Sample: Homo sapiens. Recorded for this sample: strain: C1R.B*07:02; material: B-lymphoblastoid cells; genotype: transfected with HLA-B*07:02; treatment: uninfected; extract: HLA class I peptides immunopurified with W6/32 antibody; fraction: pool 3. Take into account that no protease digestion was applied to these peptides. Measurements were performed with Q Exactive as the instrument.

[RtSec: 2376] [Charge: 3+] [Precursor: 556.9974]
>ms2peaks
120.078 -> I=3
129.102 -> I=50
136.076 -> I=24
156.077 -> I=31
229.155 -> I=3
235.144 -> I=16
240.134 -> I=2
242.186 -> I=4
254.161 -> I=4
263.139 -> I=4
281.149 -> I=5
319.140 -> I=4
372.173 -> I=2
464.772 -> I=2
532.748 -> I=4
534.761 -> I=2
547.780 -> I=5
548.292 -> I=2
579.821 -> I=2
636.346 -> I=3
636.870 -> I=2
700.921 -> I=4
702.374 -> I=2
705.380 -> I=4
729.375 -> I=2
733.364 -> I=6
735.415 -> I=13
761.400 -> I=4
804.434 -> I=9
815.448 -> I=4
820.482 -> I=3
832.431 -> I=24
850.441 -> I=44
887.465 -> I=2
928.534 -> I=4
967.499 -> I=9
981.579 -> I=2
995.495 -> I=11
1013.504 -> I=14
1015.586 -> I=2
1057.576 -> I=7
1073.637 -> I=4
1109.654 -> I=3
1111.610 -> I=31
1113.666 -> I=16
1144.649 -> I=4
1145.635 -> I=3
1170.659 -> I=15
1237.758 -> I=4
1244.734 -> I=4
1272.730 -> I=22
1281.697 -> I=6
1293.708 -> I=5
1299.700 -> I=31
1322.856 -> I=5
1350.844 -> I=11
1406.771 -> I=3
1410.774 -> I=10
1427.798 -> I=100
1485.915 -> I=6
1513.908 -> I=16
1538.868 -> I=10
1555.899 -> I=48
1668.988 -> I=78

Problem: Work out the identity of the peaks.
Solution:
  156.08 y1 +H
  319.14 y2 +Y
  702.37 y5 +RNL
  815.45 y6 +L
  928.53 y7 +I
  464.77 y7^2
  1057.58 y8 +E
  1170.66 y9 +I
  1299.70 y10 +E
  1427.80 y11 +K
  1555.90 y12 +K
  242.19 b2 +LK
  1237.76 b10
  1350.84 b11 +L
  1513.91 b12 +Y
  1281.70 y10-18
  1410.77 y11-17
  1538.87 y12-17
  1322.86 a11
  1485.92 a12
  1668.99 p
  372.17 internal-EIE
  136.08 immonium Y

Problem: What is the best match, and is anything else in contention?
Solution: LKKEIEILRNLYH
Confidence: near certain, 99%
Likely co-fragmented peptide: VYDVRQAYV/2 at m/z 556.79, with b2 263.14, y2 281.15, y5 636.35, y6 735.42, b7 832.43, y7 850.44, b8 995.50, y8 1013.50